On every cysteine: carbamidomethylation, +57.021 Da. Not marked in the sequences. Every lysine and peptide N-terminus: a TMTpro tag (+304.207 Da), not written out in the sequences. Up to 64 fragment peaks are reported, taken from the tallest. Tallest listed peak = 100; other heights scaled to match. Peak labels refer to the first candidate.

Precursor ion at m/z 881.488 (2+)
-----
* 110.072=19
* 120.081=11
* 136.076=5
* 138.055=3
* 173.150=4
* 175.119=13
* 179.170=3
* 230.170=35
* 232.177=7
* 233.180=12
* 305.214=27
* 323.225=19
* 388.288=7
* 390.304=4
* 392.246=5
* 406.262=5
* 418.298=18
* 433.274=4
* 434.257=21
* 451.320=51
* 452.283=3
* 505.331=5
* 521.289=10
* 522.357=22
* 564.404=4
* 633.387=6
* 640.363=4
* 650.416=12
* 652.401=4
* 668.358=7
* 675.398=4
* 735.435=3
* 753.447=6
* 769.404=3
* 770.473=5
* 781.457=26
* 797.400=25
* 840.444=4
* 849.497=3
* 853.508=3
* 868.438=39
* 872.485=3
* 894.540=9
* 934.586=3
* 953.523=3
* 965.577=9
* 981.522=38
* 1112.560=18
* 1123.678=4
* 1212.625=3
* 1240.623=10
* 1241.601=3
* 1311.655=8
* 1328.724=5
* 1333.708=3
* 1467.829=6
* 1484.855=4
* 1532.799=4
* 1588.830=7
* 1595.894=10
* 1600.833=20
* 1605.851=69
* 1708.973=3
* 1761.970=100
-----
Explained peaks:
* 120.08 = imm(F)
* 305.21 = tag ion
* 406.26 = a1
* 434.26 = b1
* 451.32 = y1
* 505.33 = y2-NH3
* 521.29 = b2
* 522.36 = y2
* 633.39 = y3-NH3
* 640.36 = a3
* 650.42 = y3
* 668.36 = b3
* 769.40 = a4
* 781.46 = y4
* 797.40 = b4
* 840.44 = a5
* 868.44 = b5
* 872.49 = prec-H2O 2+
* 894.54 = y5
* 953.52 = a6
* 965.58 = y6
* 981.52 = b6
* 1112.56 = b7
* 1212.63 = a8
* 1240.62 = b8
* 1311.66 = b9
* 1328.72 = y9
* 1761.97 = prec
Top hit: ESFEAIMQAK
Estimated confidence: confident
Runners-up: none
PTMs: only the fixed ones; Elemental formula: C66[13C]14H130N14[15N]4O23S; Backbone bonds with an ion: 9 of 9; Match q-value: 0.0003; Protein's organism: Python bivittatus; Observed mass: 1760.961 Da; Order not shown by the fragments: none

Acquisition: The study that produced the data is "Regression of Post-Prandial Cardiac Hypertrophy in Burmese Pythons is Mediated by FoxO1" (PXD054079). Material from Python bivittatus was analysed. Conditions of this sample: material: heart ventricle tissue; mixed: pooled feeding timepoints (TMT multiplex). Proteolytic enzyme: trypsin. What were the spectra measured on? Q Exactive HF-X. Fragment peaks have been charge-reduced to 1+ wherever their charge could be determined.